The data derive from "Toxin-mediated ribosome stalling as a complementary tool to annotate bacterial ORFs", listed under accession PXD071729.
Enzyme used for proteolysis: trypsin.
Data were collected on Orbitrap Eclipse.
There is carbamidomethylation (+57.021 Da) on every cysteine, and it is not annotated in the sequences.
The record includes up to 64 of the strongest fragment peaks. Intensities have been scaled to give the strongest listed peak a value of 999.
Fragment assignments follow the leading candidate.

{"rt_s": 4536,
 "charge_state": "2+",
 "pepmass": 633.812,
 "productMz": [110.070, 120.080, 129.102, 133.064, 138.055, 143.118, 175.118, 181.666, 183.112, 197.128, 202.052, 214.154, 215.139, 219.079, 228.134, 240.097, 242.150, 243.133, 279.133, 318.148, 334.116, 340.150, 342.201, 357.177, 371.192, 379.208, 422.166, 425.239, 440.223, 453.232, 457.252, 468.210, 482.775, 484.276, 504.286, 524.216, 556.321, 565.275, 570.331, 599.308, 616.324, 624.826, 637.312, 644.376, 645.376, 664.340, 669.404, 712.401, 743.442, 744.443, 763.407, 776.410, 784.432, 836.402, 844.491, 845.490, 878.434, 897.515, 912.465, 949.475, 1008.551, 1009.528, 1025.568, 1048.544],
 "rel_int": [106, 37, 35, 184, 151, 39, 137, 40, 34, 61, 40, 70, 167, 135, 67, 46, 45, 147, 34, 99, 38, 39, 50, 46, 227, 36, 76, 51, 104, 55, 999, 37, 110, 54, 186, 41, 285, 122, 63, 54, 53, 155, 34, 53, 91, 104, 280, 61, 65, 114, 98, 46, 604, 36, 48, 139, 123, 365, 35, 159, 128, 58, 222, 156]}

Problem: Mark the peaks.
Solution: 175.12: y1 +R, 379.21: y3 +FG, 565.28: y5 +GE, 664.34: y6 +V, 763.41: y7 +V, 878.43: y8 +D, 949.48: y9 +A, 1048.54: y10 +V, 219.08: b2 +AM(ox), 318.15: b3 +V, 120.08: F immonium

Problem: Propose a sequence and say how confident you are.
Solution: AM(ox)VADVVGEFGR [confident]
Probably mixed in: LEQLDLVPANR (2+), giving 243.13: b2, 371.19: b3, 457.25: y4, 484.28: b4, 556.32: y5, 669.40: y6, 784.43: y7, 897.52: y8, 1025.57: y9